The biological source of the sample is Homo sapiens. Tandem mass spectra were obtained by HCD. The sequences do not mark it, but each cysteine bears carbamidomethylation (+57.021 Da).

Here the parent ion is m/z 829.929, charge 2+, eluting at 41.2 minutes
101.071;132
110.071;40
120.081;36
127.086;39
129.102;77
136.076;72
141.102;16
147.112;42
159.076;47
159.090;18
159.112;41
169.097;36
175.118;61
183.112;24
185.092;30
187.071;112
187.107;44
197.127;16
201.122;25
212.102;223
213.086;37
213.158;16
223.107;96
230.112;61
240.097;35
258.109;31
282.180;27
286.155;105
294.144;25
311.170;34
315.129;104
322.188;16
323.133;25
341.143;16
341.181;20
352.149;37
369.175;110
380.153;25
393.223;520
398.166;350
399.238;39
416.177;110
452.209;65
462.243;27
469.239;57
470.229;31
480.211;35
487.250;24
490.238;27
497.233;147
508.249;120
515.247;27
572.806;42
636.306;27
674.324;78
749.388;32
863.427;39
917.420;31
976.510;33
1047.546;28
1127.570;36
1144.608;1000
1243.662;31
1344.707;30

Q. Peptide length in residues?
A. 15 amino acid residues.

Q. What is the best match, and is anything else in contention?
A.
- GEQTVPALNLQN(deam)AFR	0.99

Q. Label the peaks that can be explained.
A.
  1144.608 y10+
  393.223 y3+
  398.166 b4-H2O+
  212.102 internal QT-H2O
  497.233 b5-H2O+
  101.071 Q immonium
  508.249 y4+
  187.071 b2+
  416.177 b4+
  315.129 b3+
  175.118 y1+
  230.112 internal QT
  159.076 a2+
  572.806 y10++
  863.427 y7+
  169.097 internal PA
  1127.570 y10-NH3+
  120.081 F immonium
  240.097 internal EQ-H2O
  976.510 y8+
  749.388 y6+
  258.109 internal EQ
  1243.662 y11+
  1344.707 y12+
  1047.546 y9+
  490.238 y4-H2O+
  515.247 b5+
  636.306 y5+
  282.180 internal PAL
  201.122 internal TV
  183.112 internal TV-H2O
  487.250 a5+
  141.102 internal PA-CO
  197.127 internal VP
  322.188 y2+

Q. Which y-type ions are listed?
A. y1, y2, y3, y4, y5, y6, y7, y8, y9, y10, y11 and y12.

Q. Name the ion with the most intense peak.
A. That peak, m/z 1144.608, is y10+: the last 10 residues (PALNLQNAFR), charge 1+.